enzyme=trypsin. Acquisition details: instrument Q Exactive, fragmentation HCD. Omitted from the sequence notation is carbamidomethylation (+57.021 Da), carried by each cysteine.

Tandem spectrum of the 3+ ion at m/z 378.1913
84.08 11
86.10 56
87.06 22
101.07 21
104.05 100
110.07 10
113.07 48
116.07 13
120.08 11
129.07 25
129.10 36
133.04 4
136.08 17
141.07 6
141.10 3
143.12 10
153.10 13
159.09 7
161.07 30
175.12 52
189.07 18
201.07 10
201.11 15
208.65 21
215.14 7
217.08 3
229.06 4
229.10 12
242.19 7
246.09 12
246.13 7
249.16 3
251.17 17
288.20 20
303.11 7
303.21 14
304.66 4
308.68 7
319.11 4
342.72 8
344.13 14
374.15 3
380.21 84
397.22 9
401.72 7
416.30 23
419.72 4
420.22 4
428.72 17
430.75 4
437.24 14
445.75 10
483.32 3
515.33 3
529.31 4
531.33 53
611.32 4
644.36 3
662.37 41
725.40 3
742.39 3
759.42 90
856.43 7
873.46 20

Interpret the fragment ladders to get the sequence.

Precursor record: m/z 378.1913 | charge 3+ | neutral mass 1131.552 Da.

Beginning at water plus a proton (19.018), read the y ions from the C-terminus:
y1 175.12: +156.10 = R
y2 303.21: +128.09 = K
y3 416.30: +113.09 = L/I
y4 531.33: +115.03 = D
y5 662.37: +131.04 = M
y6 759.42: +97.05 = P
y7 873.46: +114.04 = N
How far from the last y ion to MH+? 259.10 = perhaps C(+57.02) + V, or M + Q (order unknown)

b series | from N-terminus | start H+ (1.007):
b(n) 129.07: +128.06 = perhaps Q, or A + G (order unknown)
b(n) 374.15: +245.08 = perhaps M + N (order unknown)

Joining the ladders at b 129.07 and y 873.46: 131.04 = M

From these steps alone: {128.06}MNPMDLKR. Any L could be I.

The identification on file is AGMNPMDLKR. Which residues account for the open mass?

Gap 128.06 -> AG (128.059)
The peptide's calculated mass is 1131.553 Da.

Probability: 99%
Assigned peaks: imm. M at 104.05, y6 at 759.42, y6²⁺ at 380.21, imm. L/I at 86.10, y4 at 531.33, y1 at 175.12, y5 at 662.37, internal GM-CO at 161.07, b2 at 129.07, y3 at 416.30, imm. N at 87.06, a2 at 101.07, y3²⁺ at 208.65, y7 at 873.46, internal GM at 189.07, y7-NH3²⁺ at 428.72, internal PM-CO at 201.11, y2 at 303.21, y7²⁺ at 437.24, internal PMD at 344.13, internal PM at 229.10, internal MN at 246.09, imm. K-NH3 at 84.08, internal LK at 242.19, internal GMN at 303.11, y7-NH3 at 856.43, b4 at 374.15, y5-H2O at 644.36, y6-NH3 at 742.39